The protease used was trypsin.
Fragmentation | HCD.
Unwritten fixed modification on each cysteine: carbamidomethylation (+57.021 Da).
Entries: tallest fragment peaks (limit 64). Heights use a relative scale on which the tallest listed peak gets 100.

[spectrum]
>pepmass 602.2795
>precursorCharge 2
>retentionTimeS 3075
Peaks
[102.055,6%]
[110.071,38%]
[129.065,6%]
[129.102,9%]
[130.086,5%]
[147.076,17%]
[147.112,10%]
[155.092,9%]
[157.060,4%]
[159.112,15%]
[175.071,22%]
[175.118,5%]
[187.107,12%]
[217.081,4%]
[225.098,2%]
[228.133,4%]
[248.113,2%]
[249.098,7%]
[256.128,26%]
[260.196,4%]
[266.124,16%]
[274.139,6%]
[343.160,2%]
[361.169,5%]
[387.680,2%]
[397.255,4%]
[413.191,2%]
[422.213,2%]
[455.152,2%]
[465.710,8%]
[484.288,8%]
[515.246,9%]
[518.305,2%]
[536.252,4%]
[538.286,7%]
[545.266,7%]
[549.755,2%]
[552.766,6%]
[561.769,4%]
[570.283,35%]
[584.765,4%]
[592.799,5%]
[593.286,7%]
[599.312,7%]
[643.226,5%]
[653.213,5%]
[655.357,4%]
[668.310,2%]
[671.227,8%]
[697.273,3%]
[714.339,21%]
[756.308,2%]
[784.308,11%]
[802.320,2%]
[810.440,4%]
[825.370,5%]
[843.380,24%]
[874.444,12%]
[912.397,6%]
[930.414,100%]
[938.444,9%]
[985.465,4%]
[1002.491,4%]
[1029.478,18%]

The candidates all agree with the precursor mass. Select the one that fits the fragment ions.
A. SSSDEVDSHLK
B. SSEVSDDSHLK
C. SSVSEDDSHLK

C fits best.

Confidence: secure, 99%
Peak identities:
* 930.41 = y8
* 110.07 = imm. H
* 256.13 = b3-H2O
* 843.38 = y7
* 175.07 = b2
* 714.34 = y6
* 1029.48 = y9
* 147.08 = a2
* 159.11 = int. SV-CO
* 187.11 = int. SV
* 147.11 = y1
* 129.10 = y1-H2O
* 515.25 = y9++
* 465.71 = y8++
* 484.29 = y4
* 599.31 = y5
* 102.06 = imm. E
* 274.14 = b3
* 912.40 = y8-H2O
* 825.37 = y7-H2O
* 130.09 = y1-NH3
* 361.17 = b4
* 397.26 = y3
* 260.20 = y2
* 217.08 = int. SE
* 157.06 = b2-H2O
* 343.16 = b4-H2O
* 549.76 = y10-H2O++
* 413.19 = y7-H2O++
* 455.15 = int. DDSH
* 225.10 = int. SH